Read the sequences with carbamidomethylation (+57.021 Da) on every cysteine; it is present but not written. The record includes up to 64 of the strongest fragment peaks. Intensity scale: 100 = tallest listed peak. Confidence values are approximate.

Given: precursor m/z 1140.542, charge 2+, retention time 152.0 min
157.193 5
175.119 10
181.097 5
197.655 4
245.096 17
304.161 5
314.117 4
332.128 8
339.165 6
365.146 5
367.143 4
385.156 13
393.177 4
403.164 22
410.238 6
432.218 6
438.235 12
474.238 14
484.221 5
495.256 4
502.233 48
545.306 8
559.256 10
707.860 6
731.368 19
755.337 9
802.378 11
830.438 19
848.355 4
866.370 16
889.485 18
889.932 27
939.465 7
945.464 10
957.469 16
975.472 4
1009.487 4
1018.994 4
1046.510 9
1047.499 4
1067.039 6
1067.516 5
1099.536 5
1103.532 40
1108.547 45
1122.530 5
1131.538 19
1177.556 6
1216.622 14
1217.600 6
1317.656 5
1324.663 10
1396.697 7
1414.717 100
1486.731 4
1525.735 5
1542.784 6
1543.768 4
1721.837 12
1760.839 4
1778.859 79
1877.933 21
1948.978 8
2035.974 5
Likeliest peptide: unassigned

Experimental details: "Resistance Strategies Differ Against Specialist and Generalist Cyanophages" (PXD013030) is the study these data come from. Experimental condition: organism: Synechococcus; treatment: cyanophage infection. The protease used was trypsin. These are HCD spectra acquired on Q Exactive.